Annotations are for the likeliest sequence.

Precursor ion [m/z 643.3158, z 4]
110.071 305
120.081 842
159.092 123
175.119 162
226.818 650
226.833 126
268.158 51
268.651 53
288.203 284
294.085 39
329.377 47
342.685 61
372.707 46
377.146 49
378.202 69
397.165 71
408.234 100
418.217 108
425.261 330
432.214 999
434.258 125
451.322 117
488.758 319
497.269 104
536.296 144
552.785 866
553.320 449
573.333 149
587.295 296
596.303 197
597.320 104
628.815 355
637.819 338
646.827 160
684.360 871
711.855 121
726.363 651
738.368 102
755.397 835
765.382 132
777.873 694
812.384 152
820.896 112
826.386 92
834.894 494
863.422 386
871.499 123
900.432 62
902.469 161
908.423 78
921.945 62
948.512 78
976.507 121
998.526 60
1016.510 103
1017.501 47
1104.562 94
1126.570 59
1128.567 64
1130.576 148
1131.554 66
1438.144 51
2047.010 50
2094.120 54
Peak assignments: 175.12 is y1 +R, 288.20 is y2 +I, 425.26 is y3 +H, 553.32 is y4 +Q, 684.36 is y5 +M, 342.69 is y5(2+), 755.40 is y6 +A, 378.20 is y6(2+), 902.47 is y7 +F, 1016.51 is y8 +N, 434.26 is b1 +[TMTpro]-E, 597.32 is b2 +Y, 726.36 is b3 +E, 863.42 is b4 +H, 432.21 is b4(2+), 976.51 is b5 +L, 488.76 is b5(2+), 1104.56 is b6 +Q, 552.79 is b6(2+), 596.30 is b7(2+) +S, 646.83 is b8(2+) +T, 777.87 is b10(2+) +FD, 834.89 is b11(2+) +N, 908.42 is b12(2+) +F, 408.23 is y3-NH3, 536.30 is y4-NH3, 268.65 is y4-NH3(2+), 738.37 is y6-NH3, 587.30 is b7-H2O(2+), 637.82 is b8-H2O(2+), 826.39 is b11-NH3(2+), 948.51 is a5, 377.15 is internal-FDN, 397.17 is internal-MQH, 110.07 is imm(H), 120.08 is imm(F)
Call: [TMTpro]-EYEHLQSTFDNFAMQHIR
Confidence: confident, 99%
PTMs: a TMTpro tag on the N-terminus | Calculated mass: 2569.2344 Da | Explained intensity: 77% | Backbone bonds with an ion: 16 of 17

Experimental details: Protease used: trypsin. Spectra were acquired on Orbitrap Fusion Lumos.